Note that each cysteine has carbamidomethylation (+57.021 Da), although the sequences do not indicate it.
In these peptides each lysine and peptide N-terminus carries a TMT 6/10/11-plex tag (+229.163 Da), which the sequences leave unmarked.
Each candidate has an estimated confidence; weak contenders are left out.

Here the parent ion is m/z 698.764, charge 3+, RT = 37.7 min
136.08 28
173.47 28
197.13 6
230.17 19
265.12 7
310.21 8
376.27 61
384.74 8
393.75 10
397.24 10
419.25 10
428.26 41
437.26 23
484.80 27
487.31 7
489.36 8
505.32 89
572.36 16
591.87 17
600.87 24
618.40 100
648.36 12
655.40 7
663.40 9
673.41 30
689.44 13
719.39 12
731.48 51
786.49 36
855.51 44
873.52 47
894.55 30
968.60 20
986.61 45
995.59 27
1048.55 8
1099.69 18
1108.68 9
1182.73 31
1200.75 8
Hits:
- TIQTISLITYLIEK - confident, 99%
Calculated monoisotopic mass: 2093.2753 Da
Cleavages seen: 11 of 13
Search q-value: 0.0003
Measured neutral mass: 2093.270 Da
Order not fixed by the main ion series: T1-Q3
Assignments: y1 = 376.27 | y2 = 505.32 | y3 = 618.40 | y4 = 731.48 | y5 = 894.55 | y6 = 995.59 | y7 = 1108.68 | b3 = 572.36 | b4 = 673.41 | b5 = 786.49 | b6 = 873.52 | b7 = 986.61 | b8 = 1099.69 | y2-H2O = 487.31 | b4-H2O = 655.40 | b6-H2O = 855.51 | b7-H2O = 968.60 | b9-H2O = 1182.73 | int TY = 265.12 | imm Y = 136.08 | cleaved tag = 230.17

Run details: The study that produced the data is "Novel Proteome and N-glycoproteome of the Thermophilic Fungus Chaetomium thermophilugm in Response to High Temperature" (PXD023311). Taxon: Thermochaetoides thermophila. The sample: strain: CGMCC 3.17990; material: mycelium; medium: CCM medium; time: 3 days growth; temperature: 30, 50 and 55 °C mixed in one TMT set; fraction: 12. The digestion used trypsin. Fragmentation: HCD; instrument: Q Exactive Plus.